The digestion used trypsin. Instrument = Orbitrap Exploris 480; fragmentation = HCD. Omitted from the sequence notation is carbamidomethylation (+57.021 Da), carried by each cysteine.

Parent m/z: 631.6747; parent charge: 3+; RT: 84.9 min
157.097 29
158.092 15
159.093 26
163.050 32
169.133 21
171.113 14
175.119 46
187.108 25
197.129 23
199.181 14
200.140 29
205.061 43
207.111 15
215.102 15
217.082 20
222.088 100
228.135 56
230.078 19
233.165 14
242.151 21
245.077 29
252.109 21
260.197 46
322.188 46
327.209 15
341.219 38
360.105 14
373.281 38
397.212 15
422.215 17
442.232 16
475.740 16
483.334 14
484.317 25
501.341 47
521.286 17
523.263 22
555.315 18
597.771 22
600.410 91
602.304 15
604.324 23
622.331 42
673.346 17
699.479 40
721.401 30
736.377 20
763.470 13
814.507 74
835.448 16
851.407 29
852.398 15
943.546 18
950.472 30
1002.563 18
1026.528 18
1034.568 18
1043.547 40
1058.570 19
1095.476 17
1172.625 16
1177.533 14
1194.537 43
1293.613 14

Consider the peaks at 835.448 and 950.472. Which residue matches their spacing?
Peak-to-peak difference 115.024; matches aspartate (D), residue mass 115.027.

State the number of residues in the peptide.
Peptide length = 17 residues.

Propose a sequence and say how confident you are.
VGINHTVNDEDVVQLIK
Match probability: 99%

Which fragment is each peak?
157.10 b_2, 171.11 int. GI, 187.11 int. DV-CO, 200.14 int. IN-CO, 215.10 int. DV, 217.08 int. DE-CO, 228.14 int. IN, 230.08 int. ND, 242.15 int. QL, 245.08 int. DE, 252.11 int. NH, 260.20 y_2, 341.22 int. VQL, 360.11 int. DED, 373.28 y_3, 422.22 int. GINH, 442.23 int. DVVQ, 475.74 b_9^2, 483.33 y_4-H2O, 484.32 y_4-NH3, 501.34 y_4, 521.29 b_5, 597.77 b_11^2, 600.41 y_5, 604.32 b_6-H2O, 622.33 b_6, 699.48 y_6, 721.40 b_7, 814.51 y_7, 835.45 b_8, 943.55 y_8, 950.47 b_9, 1058.57 y_9, 1172.63 y_10, 1194.54 b_11, 1293.61 b_12

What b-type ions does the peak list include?
b2, b5, b6, b7, b8, b9, b11 and b12.

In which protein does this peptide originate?
Developmentally-regulated GTP-binding protein 2 (101739147, A0A8R2AQA5), residues 347 to 363.

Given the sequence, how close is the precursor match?
The deviation from the calculated m/z of 631.6741 is +1.0 ppm.